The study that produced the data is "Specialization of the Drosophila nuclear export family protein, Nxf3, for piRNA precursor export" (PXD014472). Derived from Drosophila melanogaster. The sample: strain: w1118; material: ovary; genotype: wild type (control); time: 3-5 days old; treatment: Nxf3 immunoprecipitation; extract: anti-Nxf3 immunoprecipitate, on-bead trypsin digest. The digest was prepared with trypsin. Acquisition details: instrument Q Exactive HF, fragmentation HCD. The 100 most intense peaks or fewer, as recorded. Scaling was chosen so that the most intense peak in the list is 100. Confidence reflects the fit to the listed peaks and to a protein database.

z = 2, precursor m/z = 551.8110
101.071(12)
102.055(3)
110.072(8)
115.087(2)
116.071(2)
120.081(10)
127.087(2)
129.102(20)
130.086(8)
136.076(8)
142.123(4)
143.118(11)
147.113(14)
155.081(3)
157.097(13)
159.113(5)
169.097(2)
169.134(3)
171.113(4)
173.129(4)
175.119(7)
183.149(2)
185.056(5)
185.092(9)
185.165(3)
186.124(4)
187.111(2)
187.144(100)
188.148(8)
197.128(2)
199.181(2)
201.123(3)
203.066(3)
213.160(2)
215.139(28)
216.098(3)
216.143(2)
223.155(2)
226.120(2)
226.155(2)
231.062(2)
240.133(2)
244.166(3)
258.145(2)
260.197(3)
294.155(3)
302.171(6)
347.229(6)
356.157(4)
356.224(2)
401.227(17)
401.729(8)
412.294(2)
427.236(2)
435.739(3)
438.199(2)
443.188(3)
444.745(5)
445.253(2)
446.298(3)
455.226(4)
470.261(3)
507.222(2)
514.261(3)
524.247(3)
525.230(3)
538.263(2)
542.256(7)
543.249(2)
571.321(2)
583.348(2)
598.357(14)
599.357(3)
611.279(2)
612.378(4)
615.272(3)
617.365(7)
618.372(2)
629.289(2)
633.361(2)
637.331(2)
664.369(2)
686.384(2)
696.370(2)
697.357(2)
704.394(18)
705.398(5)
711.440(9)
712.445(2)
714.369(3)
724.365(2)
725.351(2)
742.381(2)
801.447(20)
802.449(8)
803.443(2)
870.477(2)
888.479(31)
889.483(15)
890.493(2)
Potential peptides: {"TISPSGNVSIK": "99%"}
PTMs: none; Elemental formula: C47H83N13O17; Calculated mass: 1101.6030 Da; Error: +4.0 ppm; Share of listed intensity explained: 64%; Backbone bonds with an ion: 8 of 10; Protein: Serine/threonine-protein phosphatase Pgam5, mitochondrial (Pgam5, O46084); Residues: 254-264; Organism: Drosophila melanogaster; Measured neutral mass: 1101.607 Da; Termini: one end was not made by the enzyme
Annotation:
187.144,a2
888.479,y9
215.139,b2
129.102,y1-H2O
801.447,y8
704.394,y7
401.227,y8²⁺
889.483,y9 M+1
147.113,y1
157.097,int. SP-CO
185.092,int. SP
802.449,y8 M+1
188.148,a2 M+1
130.086,y1-NH3
401.729,y8²⁺ M+1
617.365,y6
542.256,int. PSGNVS
347.229,y3
302.171,b3
705.398,y7 M+1
444.745,y9²⁺
455.226,int. PSGNV
173.129,int. IS-CO
356.157,int. PSGN
201.123,int. IS
435.739,y9-H2O²⁺
446.298,y4
260.197,y2
216.143,b2 M+1
197.128,b2-H2O
870.477,y9-H2O
890.493,y9 M+2
618.372,y6 M+1
686.384,y7-H2O